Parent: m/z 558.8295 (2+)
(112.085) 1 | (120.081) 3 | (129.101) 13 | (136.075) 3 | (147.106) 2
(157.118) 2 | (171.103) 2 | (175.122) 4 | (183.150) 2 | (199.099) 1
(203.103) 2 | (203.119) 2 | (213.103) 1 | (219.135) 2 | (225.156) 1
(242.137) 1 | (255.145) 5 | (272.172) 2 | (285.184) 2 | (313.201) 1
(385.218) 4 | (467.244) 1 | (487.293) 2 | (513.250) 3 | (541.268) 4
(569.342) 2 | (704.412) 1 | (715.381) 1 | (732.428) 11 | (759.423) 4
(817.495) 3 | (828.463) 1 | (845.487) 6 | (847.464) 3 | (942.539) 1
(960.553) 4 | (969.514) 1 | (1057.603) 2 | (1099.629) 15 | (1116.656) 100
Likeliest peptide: RIDALYLPR
Estimated confidence: near certain
Lower-ranked matches: none
Formula: C51H85N15O13; Calculated monoisotopic mass: 1115.6451 Da; Precursor mass error: -0.6 ppm; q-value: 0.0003
Peak annotations:
(112.085) 1 immonium R-NH3 | (120.081) 3 unknown | (129.101) 13 unknown | (136.075) 3 immonium Y | (147.106) 2 unknown
(157.118) 2 unknown | (171.103) 2 unknown | (175.122) 4 y_1 | (183.150) 2 unknown | (199.099) 1 unknown
(203.103) 2 unknown | (203.119) 2 unknown | (213.103) 1 unknown | (219.135) 2 unknown | (225.156) 1 unknown
(242.137) 1 unknown | (255.145) 5 y_2-NH3 | (272.172) 2 y_2 | (285.184) 2 unknown | (313.201) 1 unknown
(385.218) 4 b_3 | (467.244) 1 unknown | (487.293) 2 int LYLP | (513.250) 3 unknown | (541.268) 4 unknown
(569.342) 2 b_5 | (704.412) 1 unknown | (715.381) 1 b_6-NH3 | (732.428) 11 y_6 | (759.423) 4 unknown
(817.495) 3 a_7 | (828.463) 1 b_7-NH3 | (845.487) 6 b_7 | (847.464) 3 y_7 | (942.539) 1 b_8
(960.553) 4 y_8 | (969.514) 1 unknown | (1057.603) 2 unknown | (1099.629) 15 unknown | (1116.656) 100 parent

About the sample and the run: Peptides were produced with trypsin as the protease.